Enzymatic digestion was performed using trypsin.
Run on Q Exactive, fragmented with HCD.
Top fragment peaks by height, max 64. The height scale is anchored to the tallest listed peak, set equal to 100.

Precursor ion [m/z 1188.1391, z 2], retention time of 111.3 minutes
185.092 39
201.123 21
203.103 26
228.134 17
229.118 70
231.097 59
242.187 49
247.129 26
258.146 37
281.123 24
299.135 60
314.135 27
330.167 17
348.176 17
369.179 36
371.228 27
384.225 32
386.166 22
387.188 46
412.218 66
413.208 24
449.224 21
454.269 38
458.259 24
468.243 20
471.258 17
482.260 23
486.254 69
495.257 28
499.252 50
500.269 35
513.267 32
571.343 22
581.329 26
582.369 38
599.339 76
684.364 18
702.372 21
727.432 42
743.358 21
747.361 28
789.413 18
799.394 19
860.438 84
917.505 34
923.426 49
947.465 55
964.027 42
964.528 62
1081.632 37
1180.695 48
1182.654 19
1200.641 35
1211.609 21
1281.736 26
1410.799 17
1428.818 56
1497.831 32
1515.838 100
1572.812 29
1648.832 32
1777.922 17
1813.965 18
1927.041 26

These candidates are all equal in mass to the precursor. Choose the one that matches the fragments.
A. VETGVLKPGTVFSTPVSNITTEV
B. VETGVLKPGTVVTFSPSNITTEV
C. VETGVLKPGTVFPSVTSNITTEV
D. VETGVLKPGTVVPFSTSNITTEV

B fits best. Looking at matched b and y ions, we get 14 for A, 20 for B, 14 for C and 15 for D.

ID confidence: 0.99
Ion assignments: {"b15": 1515.838, "y8": 860.438, "b6": 599.339, "b2": 229.118, "b5": 486.254, "internal-PSNI": 412.218, "b19^2 isotope": 964.528, "internal-PSN": 299.135, "internal-ET": 231.097, "b14": 1428.818, "y9": 947.465, "internal-LK": 242.187, "b12": 1180.695, "b4": 387.188, "b7": 727.432, "b19^2": 964.027, "internal-SP": 185.092, "internal-PGTVV": 454.269, "internal-TGV": 258.146, "b11": 1081.632, "b4-18": 369.179, "internal-KPGT": 384.225, "internal-PSNIT": 513.267, "b15-18": 1497.831, "y16": 1648.832, "internal-TGVL": 371.228, "y2": 247.129, "b13": 1281.736, "internal-TT": 203.103, "b6-18": 581.329, "b19": 1927.041, "internal-PSN-18": 281.123, "a5": 458.259, "a6": 571.343, "internal-SPSN": 386.166, "y4": 449.224, "a2": 201.123, "b5-18": 468.243, "b18": 1813.965, "internal-NI": 228.134, "b14-18": 1410.799, "b3": 330.167, "y3": 348.176}